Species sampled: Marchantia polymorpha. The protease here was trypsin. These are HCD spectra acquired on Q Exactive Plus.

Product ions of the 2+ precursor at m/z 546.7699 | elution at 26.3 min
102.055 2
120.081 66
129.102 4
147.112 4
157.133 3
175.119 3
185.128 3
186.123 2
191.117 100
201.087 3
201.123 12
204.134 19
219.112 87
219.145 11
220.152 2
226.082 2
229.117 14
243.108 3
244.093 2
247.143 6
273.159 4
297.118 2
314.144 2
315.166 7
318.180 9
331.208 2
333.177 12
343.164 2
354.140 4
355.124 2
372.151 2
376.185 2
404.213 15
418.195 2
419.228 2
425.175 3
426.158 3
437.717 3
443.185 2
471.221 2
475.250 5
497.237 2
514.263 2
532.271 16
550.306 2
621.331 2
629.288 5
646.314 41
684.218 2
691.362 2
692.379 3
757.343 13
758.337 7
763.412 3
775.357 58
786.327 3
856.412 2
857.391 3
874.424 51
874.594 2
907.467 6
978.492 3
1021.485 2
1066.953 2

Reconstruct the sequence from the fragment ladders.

The precursor at m/z 546.7699, charge 2+, has a neutral mass of 1091.525 Da.

Here is the y series, read from the C-terminus and starting from water plus a proton (19.018):
y1 147.112: +128.094 = K
y2 204.134: +57.022 = G
y3 333.177: +129.043 = E
y4 404.213: +71.036 = A
y5 475.250: +71.037 = A
y6 532.271: +57.021 = G
y7 646.314: +114.043 = N
y8 775.357: +129.043 = E
y9 874.424: +99.067 = V
y10 1021.485: +147.061 = F
Gap between the last y ion and the whole peptide (MH+): 71.05 = A

b ladder, read from the N-terminal end, beginning with a proton (1.007):
b2 219.112: +218.105 = possibly A + F (order not shown)
b3 318.180: +99.068 = V

AFVENGAAEGK is the matched peptide, and its calculated mass is 1091.525 Da.

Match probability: 99%
What each peak is: [(102.06, "imm E"), (120.08, "imm F"), (129.10, "y1-18"), (147.11, "y1"), (186.12, "y2-18"), (191.12, "a2"), (201.09, "internal-AE"), (201.12, "internal-VE-28"), (204.13, "y2"), (219.11, "b2"), (226.08, "internal-EN-18"), (229.12, "internal-VE"), (243.11, "internal-NGA"), (244.09, "internal-EN"), (247.14, "internal-FV"), (314.14, "internal-NGAA"), (315.17, "y3-18"), (318.18, "b3"), (333.18, "y3"), (372.15, "internal-ENGA"), (376.19, "internal-FVE"), (404.21, "y4"), (437.72, "y9^2"), (475.25, "y5"), (514.26, "y6-18"), (532.27, "y6"), (629.29, "y7-17"), (646.31, "y7"), (757.34, "y8-18"), (758.34, "y8-17"), (775.36, "y8"), (856.41, "y9-18"), (857.39, "y9-17"), (874.42, "y9"), (1021.49, "y10")]